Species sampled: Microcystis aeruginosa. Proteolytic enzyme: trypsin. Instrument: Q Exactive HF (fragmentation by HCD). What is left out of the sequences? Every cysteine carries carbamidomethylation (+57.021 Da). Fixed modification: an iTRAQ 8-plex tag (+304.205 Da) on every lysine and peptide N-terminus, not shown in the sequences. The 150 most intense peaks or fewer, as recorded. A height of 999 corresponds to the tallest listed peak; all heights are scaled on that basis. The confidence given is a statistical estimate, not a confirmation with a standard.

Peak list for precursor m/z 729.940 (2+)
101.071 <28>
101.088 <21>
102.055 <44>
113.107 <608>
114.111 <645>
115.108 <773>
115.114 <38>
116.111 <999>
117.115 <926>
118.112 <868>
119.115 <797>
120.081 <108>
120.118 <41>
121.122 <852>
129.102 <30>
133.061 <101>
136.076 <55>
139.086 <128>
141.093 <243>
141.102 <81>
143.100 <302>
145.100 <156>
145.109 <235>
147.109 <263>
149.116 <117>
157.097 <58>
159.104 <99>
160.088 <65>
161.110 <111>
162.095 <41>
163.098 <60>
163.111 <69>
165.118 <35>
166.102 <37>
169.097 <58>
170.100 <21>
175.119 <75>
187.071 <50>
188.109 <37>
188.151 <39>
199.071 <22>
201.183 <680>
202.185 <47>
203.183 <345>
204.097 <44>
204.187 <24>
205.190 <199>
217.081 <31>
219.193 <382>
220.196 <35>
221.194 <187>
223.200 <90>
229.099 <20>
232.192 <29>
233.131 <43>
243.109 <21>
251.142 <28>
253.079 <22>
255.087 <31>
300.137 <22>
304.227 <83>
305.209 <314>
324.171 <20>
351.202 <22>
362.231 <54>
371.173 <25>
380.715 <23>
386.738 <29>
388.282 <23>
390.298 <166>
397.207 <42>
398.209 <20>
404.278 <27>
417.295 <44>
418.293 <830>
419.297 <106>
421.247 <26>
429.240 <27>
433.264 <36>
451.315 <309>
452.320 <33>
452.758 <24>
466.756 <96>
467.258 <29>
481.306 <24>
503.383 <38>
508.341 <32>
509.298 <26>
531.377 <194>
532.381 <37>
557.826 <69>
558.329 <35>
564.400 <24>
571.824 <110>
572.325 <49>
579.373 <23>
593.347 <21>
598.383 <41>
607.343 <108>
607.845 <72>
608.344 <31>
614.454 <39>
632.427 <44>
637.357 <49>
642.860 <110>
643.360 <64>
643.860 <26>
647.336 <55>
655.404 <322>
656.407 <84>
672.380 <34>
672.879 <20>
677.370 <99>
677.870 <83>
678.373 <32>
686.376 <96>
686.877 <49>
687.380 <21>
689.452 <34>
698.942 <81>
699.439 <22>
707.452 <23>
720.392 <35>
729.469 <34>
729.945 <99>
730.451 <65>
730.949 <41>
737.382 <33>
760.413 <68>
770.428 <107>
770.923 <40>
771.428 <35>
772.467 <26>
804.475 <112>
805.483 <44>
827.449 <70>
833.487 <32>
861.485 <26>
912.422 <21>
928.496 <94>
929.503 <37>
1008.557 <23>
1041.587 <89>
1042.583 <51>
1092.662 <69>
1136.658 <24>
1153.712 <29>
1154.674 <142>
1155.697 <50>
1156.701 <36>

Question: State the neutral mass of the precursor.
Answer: Using (m/z − 1.00728) × 2, the mass is 1457.865 Da.

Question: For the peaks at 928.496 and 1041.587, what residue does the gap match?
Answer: Peak-to-peak difference 113.091; matches leucine or isoleucine (L/I), residue mass 113.084.

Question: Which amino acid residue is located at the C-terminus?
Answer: K = lysine.

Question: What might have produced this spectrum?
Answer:
#1 IITGN[Deamidated]GFK	0.99

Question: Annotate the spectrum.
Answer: 451.32 -> y1; 598.38 -> y2; 655.40 -> y3; 770.43 -> y4; 827.45 -> y5; 928.50 -> y6; 1041.59 -> y7; 418.29 -> b1; 531.38 -> b2; 632.43 -> b3; 689.45 -> b4; 804.48 -> b5; 861.49 -> b6; 1008.56 -> b7; 390.30 -> a1; 503.38 -> a2; 305.21 -> tag ion; 113.11 -> tag reporter; 114.11 -> tag reporter; 115.11 -> tag reporter; 115.11 -> tag reporter; 116.11 -> tag reporter; 117.12 -> tag reporter; 118.11 -> tag reporter; 119.12 -> tag reporter; 120.12 -> tag reporter; 121.12 -> tag reporter; 419.30 -> b1 isotope; 452.32 -> y1 isotope; 532.38 -> b2 isotope; 656.41 -> y3 isotope; 771.43 -> y4 isotope; 805.48 -> b5 isotope; 929.50 -> y6 isotope; 1042.58 -> y7 isotope

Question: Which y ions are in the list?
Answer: y1, y2, y3, y4, y5, y6 and y7.